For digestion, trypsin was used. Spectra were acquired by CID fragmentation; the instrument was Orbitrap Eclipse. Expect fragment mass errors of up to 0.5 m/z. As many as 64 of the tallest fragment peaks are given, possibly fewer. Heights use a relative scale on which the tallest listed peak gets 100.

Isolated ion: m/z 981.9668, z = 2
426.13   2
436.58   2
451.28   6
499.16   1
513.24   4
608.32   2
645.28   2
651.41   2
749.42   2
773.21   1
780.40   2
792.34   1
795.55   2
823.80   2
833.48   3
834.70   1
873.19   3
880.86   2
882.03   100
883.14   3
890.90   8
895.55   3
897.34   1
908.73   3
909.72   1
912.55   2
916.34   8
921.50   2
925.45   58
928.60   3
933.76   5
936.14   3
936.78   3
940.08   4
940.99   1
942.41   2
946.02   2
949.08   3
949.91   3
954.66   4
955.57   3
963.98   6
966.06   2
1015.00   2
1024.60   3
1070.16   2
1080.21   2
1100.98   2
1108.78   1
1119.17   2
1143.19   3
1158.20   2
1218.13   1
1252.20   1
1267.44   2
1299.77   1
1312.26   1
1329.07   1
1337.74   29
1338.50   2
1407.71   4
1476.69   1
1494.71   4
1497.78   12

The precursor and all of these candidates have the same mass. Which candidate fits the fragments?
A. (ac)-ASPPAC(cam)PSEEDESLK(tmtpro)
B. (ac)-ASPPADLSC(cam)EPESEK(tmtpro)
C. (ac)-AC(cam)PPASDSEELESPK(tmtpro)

Choice A, (ac)-ASPPAC(cam)PSEEDESLK(tmtpro). Matched b and y ion counts: 12 for A, 8 for B and 3 for C.

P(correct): 0.99
Interpreted peaks:
| m/z | ion |
|---|---|
| 451.28 | y1+ |
| 780.40 | y4+ |
| 895.55 | y5+ |
| 1024.60 | y6+ |
| 1337.74 | y9+ |
| 1497.78 | y10+ |
| 749.42 | y10++ |
| 833.48 | y12++ |
| 882.03 | y13++ |
| 925.45 | y14++ |
| 608.32 | b6-H2O+ |
| 1494.71 | b14-H2O+ |